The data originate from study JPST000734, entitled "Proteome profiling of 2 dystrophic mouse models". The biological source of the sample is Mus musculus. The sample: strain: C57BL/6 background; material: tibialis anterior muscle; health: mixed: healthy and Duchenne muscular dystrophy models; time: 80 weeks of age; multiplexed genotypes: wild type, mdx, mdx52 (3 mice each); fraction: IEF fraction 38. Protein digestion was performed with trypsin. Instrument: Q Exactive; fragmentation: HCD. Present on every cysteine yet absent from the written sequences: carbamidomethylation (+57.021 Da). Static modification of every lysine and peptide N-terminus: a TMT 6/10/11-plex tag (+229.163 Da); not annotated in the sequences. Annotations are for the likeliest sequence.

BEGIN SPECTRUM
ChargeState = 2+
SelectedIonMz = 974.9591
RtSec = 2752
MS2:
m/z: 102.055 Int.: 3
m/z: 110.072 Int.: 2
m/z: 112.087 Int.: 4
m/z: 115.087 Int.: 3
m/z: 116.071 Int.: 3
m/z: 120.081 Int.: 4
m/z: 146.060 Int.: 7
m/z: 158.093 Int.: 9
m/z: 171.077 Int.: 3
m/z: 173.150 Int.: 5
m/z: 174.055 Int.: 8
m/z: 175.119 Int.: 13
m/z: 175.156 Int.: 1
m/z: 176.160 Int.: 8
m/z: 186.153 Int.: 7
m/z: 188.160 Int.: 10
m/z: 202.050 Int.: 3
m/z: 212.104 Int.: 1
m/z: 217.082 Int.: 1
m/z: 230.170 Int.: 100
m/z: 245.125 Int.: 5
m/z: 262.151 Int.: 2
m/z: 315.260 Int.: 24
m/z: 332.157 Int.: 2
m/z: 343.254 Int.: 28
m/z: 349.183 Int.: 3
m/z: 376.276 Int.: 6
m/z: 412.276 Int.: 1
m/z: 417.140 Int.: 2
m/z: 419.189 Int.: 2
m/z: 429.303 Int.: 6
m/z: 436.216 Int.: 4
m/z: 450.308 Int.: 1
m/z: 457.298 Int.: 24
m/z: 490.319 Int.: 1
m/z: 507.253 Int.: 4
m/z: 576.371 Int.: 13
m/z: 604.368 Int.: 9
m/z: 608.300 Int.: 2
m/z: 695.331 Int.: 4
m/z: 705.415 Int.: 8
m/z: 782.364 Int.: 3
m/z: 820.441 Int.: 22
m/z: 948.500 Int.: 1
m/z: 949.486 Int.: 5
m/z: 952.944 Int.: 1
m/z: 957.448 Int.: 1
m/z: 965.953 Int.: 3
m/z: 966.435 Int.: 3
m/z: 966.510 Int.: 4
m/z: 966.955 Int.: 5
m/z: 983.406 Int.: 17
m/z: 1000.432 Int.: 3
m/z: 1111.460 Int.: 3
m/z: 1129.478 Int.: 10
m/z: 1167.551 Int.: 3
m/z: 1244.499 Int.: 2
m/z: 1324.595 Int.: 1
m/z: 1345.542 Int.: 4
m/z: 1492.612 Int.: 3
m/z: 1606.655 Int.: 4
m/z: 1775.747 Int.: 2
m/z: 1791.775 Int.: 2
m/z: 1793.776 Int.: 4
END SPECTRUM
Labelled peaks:
175.12 y1
262.15 y2
349.18 y3
436.22 y4
507.25 y5
608.30 y6
695.33 y7
782.36 y8
1000.43 y9
1129.48 y10
1244.50 y11
1345.54 y12
1492.61 y13
1606.66 y14
343.25 b1
457.30 b2
604.37 b3
705.42 b4
820.44 b5
949.49 b6
1167.55 b7
158.09 y1-NH3
245.13 y2-NH3
332.16 y3-NH3
419.19 y4-NH3
983.41 y9-NH3
1111.46 y10-H2O
1324.60 b9-NH3
315.26 a1
429.30 a2
576.37 a3
965.95 precursor-H2O^2
217.08 int. TD
102.06 immonium E
112.09 immonium R-NH3
120.08 immonium F
230.17 whole tag
Best hit: LNFTDEW[Dioxidation]SSTASSSR
Probability correct: 90%
Formula: C79[13C]4H126N21[15N]O32
Monoisotopic mass: 1947.9013 Da
Precursor mass error: +1.2 ppm
Matched intensity: 79%
Bonds covered: 14 of 14
Taxon: Mus musculus
Precursor neutral mass: 1947.904 Da
Stretches of unproven order: none